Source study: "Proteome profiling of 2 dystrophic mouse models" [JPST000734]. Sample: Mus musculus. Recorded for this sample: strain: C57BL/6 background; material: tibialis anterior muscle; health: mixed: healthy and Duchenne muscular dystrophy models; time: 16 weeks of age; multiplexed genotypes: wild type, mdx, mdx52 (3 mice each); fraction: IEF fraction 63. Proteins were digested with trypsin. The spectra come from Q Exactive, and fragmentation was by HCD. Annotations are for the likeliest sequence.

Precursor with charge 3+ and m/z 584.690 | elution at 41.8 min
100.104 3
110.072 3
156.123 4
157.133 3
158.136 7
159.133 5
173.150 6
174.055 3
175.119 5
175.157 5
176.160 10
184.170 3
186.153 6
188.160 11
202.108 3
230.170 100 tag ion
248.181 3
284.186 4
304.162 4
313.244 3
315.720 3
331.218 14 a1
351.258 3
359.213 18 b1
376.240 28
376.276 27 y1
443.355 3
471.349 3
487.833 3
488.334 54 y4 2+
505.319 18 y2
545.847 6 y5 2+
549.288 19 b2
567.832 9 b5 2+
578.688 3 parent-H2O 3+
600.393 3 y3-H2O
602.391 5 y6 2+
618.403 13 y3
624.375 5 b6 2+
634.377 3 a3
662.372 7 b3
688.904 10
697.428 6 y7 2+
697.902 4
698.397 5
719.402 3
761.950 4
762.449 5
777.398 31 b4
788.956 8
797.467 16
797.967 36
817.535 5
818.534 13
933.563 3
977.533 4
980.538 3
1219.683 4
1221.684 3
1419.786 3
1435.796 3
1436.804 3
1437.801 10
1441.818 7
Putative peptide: [TMT6plex]-EW[Trp->Kynurenin]LDK[TMT6plex]IEK[TMT6plex]
Match confidence: very likely, 90%
Formula: C72[13C]12H137N14[15N]3O22
Monoisotopic mass: 1751.0438 Da
Share of listed intensity explained: 54%
Bond coverage: 7 of 7
Protein: Spectrin beta chain, non-erythrocytic 1 (Sptbn1, Q62261)
Protein's organism: Mus musculus
Measured neutral mass: 1751.048 Da